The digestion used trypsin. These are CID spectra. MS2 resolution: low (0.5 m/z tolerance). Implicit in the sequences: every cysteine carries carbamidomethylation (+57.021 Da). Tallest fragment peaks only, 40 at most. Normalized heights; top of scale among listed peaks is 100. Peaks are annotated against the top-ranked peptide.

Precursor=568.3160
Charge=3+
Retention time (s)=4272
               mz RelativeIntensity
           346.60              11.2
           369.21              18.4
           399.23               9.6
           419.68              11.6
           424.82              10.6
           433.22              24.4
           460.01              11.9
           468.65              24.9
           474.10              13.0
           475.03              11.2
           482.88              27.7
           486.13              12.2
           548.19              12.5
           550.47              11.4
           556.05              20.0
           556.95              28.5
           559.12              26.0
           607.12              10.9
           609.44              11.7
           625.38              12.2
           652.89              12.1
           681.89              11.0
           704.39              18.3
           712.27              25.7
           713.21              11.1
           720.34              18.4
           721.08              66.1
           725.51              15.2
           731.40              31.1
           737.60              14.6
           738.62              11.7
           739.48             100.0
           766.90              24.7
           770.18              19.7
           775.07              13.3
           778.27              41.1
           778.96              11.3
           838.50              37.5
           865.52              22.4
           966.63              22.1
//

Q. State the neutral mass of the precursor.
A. 1701.926 Da, the result of (m/z minus 1.00728) times 3.

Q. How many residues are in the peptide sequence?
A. 14 residues in total.

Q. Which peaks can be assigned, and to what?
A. y5 = 625.38, y6 = 739.48, y7 = 838.50, y8 = 966.63, y9 2+ = 548.19, y11 2+ = 652.89, y12 2+ = 721.08, y13 2+ = 778.27, b3 = 399.23, b5 = 609.44, b6 = 737.60, b7 = 865.52, b7 2+ = 433.22, b8 2+ = 482.88, b12 2+ = 725.51, b13 2+ = 775.07

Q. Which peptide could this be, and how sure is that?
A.
- FDK[Label:13C(6)15N(2)]PIQQVNEELVK[Label:13C(6)15N(2)] [99%]

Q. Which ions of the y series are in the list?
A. y5, y6, y7, y8, y9, y11, y12 and y13.